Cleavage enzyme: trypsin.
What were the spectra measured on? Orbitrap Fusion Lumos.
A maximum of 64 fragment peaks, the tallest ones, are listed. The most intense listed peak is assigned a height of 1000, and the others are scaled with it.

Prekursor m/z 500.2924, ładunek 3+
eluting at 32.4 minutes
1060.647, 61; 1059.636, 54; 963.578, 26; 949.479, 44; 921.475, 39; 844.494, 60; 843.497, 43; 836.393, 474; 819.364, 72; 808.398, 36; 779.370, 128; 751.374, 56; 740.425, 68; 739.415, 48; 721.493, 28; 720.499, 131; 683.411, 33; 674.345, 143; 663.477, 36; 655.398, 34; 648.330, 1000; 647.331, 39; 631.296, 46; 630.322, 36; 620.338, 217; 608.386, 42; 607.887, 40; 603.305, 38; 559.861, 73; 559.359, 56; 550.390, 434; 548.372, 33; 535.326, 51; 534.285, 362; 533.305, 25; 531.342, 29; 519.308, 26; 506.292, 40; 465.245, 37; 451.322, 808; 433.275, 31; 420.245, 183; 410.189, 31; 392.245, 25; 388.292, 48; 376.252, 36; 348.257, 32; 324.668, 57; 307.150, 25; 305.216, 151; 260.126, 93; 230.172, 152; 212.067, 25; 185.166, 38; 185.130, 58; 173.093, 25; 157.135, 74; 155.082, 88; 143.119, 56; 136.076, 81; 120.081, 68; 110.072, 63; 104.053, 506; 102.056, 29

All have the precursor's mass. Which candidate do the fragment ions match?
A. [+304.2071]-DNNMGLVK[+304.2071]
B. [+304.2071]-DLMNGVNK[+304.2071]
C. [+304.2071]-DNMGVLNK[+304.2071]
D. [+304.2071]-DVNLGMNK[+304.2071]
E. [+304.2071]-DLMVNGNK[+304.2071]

Option A, [+304.2071]-DNNMGLVK[+304.2071].

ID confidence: firm, 99%
Peak assignments: 451.32 [y1], 550.39 [y2], 663.48 [y3], 720.50 [y4], 420.25 [b1], 534.29 [b2], 648.33 [b3], 779.37 [b4], 836.39 [b5], 949.48 [b6], 630.32 [b3-H2O], 631.30 [b3-NH3], 819.36 [b5-NH3], 392.25 [a1], 506.29 [a2], 620.34 [a3], 751.37 [a4], 808.40 [a5], 104.05 [M immonium], 305.22 [cleaved tag]